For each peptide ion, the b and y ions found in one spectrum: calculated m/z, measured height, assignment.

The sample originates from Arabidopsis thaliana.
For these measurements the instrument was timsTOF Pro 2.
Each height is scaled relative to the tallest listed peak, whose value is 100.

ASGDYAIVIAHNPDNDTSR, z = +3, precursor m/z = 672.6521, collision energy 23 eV
494.188 44 b(5)
565.225 50 b(6)
592.269 53 y(5)
620.289 100 y(11)++
669.823 47 y(12)++
761.884 29 y(14)++
929.440 64 y(17)++
972.956 47 y(18)++

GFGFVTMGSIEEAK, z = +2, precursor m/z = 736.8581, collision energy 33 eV
409.187 81 b(4)
476.235 68 y(4)
508.255 53 b(5)
609.303 50 b(6)
676.351 100 y(6)
733.373 53 y(7)
740.344 22 b(7)
864.413 41 y(8)
965.461 82 y(9)
1064.529 14 y(10)
1268.619 16 y(12)

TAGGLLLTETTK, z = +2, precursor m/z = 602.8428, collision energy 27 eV
478.251 42 y(4)
579.298 79 y(5)
692.383 86 y(6)
805.467 83 y(7)
975.572 100 y(9)
1032.594 61 y(10)

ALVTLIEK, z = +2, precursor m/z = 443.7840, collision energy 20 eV
385.245 22 b(4)
498.329 48 b(5)
502.324 45 y(4)
603.371 100 y(5)
702.440 59 y(6)
815.524 76 y(7)

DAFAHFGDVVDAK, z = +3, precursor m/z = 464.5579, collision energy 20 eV
494.248 81 y(9)++
529.767 76 y(10)++
603.301 100 y(11)++
638.820 72 y(12)++
746.326 48 b(7)
850.430 36 y(8)

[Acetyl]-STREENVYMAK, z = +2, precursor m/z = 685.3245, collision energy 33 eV
218.150 76 y(2)
349.190 94 y(3)
512.254 100 y(4)
645.284 87 b(5)
725.365 65 y(6)
759.327 54 b(6)
854.408 91 y(7)
858.395 62 b(7)
1021.458 63 b(8)
1152.499 39 b(9)
1223.536 78 b(10)

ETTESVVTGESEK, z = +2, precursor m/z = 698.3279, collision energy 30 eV
492.230 76 y(4)
549.251 100 y(5)
647.288 61 b(6)
650.299 62 y(6)
746.357 67 b(7)
749.368 50 y(7)
847.404 31 b(8)
848.436 63 y(8)
935.468 71 y(9)
1064.511 49 y(10)
1165.558 87 y(11)

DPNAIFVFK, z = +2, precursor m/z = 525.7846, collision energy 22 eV
327.130 100 b(3)
398.167 47 b(4)
511.251 53 b(5)
540.318 70 y(4)
653.402 85 y(5)
724.439 96 y(6)
757.388 14 b(7)
838.482 46 y(7)

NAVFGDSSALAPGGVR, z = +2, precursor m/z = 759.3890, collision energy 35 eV
285.156 87 b(3)
432.224 56 b(4)
485.283 100 y(5)
556.320 70 y(6)
669.404 49 y(7)
740.441 35 y(8)
827.473 56 y(9)
849.374 35 b(9)
914.505 89 y(10)
1029.532 44 y(11)
1086.554 47 y(12)
1233.622 80 y(13)

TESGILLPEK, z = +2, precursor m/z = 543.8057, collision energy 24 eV
373.208 47 y(3)
375.151 53 b(4)
486.292 49 y(4)
599.376 62 y(5)
712.460 36 y(6)
714.403 51 b(7)
856.514 100 y(8)

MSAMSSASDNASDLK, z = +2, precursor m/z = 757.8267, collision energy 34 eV
290.117 84 b(3)
421.157 96 b(4)
462.256 93 y(4)
595.221 39 b(6)
666.259 100 b(7)
762.363 66 y(7)
849.395 31 y(8)
920.432 55 y(9)
1007.464 76 y(10)
1094.496 93 y(11)
1225.536 52 y(12)

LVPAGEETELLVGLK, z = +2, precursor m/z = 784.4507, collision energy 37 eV
317.218 27 y(3)
642.455 67 y(6)
771.497 60 y(7)
872.545 69 y(8)
1001.588 56 y(9)
1130.630 37 y(10)
1187.652 32 y(11)
1258.689 100 y(12)
1355.742 42 y(13)

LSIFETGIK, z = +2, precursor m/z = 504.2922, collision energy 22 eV
314.207 76 b(3)
418.266 76 y(4)
547.309 100 y(5)
694.377 55 y(6)
748.388 91 b(7)
807.461 43 y(7)
894.493 89 y(8)